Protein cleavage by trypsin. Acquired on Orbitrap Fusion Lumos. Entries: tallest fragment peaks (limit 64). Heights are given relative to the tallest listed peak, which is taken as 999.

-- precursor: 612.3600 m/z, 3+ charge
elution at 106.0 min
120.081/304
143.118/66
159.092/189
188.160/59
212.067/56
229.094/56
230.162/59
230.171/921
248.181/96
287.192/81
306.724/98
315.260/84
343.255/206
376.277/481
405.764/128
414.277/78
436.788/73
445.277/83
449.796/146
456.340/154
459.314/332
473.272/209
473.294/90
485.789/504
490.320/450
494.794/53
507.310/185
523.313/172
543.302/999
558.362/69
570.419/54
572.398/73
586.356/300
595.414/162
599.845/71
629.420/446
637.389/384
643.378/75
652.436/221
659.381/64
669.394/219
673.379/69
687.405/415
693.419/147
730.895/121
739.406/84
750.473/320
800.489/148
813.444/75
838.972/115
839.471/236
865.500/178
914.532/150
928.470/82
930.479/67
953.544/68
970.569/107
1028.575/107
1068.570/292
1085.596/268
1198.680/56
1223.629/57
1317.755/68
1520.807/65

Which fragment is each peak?
* 120.081 = F immonium
* 159.092 = W immonium
* 230.171 = tag ion
* 306.724 = b3 2+
* 315.260 = a1
* 343.255 = b1
* 376.277 = y1
* 456.340 = b2
* 473.294 = y2-NH3
* 485.789 = b6 2+
* 490.320 = y2
* 543.302 = b7 2+
* 595.414 = b3-NH3
* 599.845 = b8 2+
* 637.389 = y3
* 652.436 = b4-NH3
* 673.379 = b9 2+
* 750.473 = y4
* 865.500 = y5
* 953.544 = b6-NH3
* 970.569 = b6
* 1068.570 = b7-NH3
* 1085.596 = b7
* 1198.680 = b8
* 1223.629 = y8

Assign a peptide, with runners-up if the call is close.
(tmt)-LIRGWDDLFNK(tmt) [99%]

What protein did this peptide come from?
Cytoplasmic dynein 1 heavy chain 1 (Dync1h1, Q9JHU4), residues 1484 to 1494.

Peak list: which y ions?
y1, y2, y3, y4, y5 and y8.